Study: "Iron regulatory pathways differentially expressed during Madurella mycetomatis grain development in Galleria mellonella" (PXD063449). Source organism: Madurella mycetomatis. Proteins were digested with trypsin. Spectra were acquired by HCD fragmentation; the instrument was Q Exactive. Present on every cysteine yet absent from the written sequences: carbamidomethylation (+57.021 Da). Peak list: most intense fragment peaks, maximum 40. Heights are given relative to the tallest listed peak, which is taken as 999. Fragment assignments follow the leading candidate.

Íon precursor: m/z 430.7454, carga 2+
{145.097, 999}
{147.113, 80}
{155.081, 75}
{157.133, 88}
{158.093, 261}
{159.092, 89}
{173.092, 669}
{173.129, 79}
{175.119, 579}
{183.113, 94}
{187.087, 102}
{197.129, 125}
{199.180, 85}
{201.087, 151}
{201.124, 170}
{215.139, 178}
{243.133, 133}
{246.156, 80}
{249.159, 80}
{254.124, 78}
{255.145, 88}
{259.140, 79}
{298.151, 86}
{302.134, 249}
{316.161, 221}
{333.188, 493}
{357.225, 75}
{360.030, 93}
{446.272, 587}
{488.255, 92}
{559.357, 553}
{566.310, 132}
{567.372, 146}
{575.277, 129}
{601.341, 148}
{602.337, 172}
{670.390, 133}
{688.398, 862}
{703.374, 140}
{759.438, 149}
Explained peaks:
- a2, 145.097
- y6, 688.398
- b2, 173.092
- y4, 446.272
- y1, 175.119
- y5, 559.357
- y3, 333.188
- y1-17, 158.093
- b3, 302.134
- y3-17, 316.161
- int(EL-28), 215.139
- int(AE), 201.087
- y7, 759.438
- y6-18, 670.390
- int(EL), 243.133
- y2-17, 259.140
- b2-18, 155.081
Candidates:
1. TAELIGTR: 99%
Modified residues: none
Theoretical neutral mass: 859.4763 Da
Precursor mass error: -0.1 ppm
Matched intensity: 72%
Bonds covered: 6 of 7
Taxon: Madurella mycetomatis
Precursor neutral mass: 859.476 Da